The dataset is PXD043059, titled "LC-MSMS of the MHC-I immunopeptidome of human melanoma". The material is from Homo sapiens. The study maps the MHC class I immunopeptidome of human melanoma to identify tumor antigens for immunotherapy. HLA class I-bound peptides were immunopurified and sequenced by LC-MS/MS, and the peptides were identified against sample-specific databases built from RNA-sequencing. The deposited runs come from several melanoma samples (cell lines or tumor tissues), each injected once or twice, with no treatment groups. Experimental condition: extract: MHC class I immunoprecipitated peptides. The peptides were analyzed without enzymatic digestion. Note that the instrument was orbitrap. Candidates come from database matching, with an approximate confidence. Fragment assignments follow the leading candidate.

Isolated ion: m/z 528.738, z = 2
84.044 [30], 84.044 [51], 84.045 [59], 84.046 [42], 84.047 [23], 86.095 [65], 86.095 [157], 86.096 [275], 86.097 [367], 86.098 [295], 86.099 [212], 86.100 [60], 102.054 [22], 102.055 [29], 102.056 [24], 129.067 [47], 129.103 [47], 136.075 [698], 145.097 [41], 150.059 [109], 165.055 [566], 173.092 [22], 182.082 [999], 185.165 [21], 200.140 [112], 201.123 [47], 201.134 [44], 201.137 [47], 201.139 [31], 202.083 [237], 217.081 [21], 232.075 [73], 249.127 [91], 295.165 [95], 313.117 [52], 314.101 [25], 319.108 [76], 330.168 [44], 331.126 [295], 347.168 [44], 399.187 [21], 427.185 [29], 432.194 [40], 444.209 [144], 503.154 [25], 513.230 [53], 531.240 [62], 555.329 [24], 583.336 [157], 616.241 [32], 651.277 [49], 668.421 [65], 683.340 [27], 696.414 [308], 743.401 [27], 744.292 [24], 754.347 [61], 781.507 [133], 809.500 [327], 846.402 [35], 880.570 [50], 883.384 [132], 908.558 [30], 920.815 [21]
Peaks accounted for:
m/z 182.082: y1
m/z 295.165: y2
m/z 202.083: b2
m/z 331.126: b3
m/z 444.209: b4
m/z 531.240: b5
m/z 313.117: b3-H2O
m/z 314.101: b3-NH3
m/z 427.185: b4-NH3
m/z 513.230: b5-H2O
m/z 616.241: b6-H2O
m/z 744.292: b7-H2O
m/z 201.123: internal LS
m/z 217.081: internal SE
m/z 232.075: internal CQ
m/z 319.108: internal SCQ
m/z 330.168: internal SEL
m/z 432.194: internal LSCQ
m/z 84.044: immonium E-H2O
m/z 86.096: immonium L/I
m/z 102.055: immonium E
m/z 136.075: immonium Y
Proposed sequence: NSELSCQLY
Chance of being right: 0.99
Alternatives: nothing close
Modifications: none
Molecular formula: C44H69N11O17S
Source protein: Thymidylate synthase (TYMS, P04818)
Precursor neutral mass: 1055.461 Da
Stretches of unproven order: N1-S2, C6-Q7